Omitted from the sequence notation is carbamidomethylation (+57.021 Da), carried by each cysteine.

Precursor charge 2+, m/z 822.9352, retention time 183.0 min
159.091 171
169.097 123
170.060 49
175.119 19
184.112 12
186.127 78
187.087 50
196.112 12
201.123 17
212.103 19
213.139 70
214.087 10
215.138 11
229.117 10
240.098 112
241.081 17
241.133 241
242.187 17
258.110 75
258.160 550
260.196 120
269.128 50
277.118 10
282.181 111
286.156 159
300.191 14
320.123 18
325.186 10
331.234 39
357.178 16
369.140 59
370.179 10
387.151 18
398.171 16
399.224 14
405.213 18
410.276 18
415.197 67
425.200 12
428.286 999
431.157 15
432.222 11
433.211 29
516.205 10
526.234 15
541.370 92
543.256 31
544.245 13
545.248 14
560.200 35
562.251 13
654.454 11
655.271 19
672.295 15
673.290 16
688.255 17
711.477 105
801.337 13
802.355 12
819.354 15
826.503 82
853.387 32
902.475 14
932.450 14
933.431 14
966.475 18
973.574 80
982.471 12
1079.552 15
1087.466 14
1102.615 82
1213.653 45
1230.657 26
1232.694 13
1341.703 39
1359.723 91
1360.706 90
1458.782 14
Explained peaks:
y2 +LK	260.196
y3 +A	331.234
y4 +P	428.286
y5 +I	541.370
y6 +L	654.454
y7 +G	711.477
y8 +D	826.503
y9 +F	973.574
y10 +E	1102.615
y12 +EQ	1359.723
y13 +V	1458.782
b2 +WV	286.156
b3 +E	415.197
b4 +Q	543.256
b5 +E	672.295
y2-H2O	242.187
y4-H2O	410.276
y11-NH3	1213.653
y12-H2O	1341.703
b4-NH3	526.234
b5-NH3	655.271
b9-NH3	1087.466
a2	258.160
int(PA)	169.097
int(VE-CO)	201.123
int(VE)	229.117
int(EQ-H2O)	240.098
int(EQ)	258.110
int(EF)	277.118
int(IPA)	282.181
int(FDG)	320.123
int(VEQ)	357.178
int(EQE-H2O)	369.140
int(EQE)	387.151
int(DGLI)	399.224
int(FDGL)	433.211
imm(W)	159.091
Leading candidate: WVEQEFDGLIPALK - 99%
Mods: none | Formula: C78H117N17O22 | Calculated monoisotopic mass: 1643.8559 Da | Intensity explained: 75% | Bonds covered: 12 of 13 | From protein: L-arginine-binding protein (aotJ, G3XD47) | Taxon: Pseudomonas aeruginosa | Order taken from the database: L13-K14

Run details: In terms of species, the sample is from Pseudomonas aeruginosa PAO1. Sample conditions: material: cells; medium: M9 minimal medium; time: 16 h (mid-log phase). Peptides were produced with trypsin as the protease. MS/MS acquired on Q Exactive.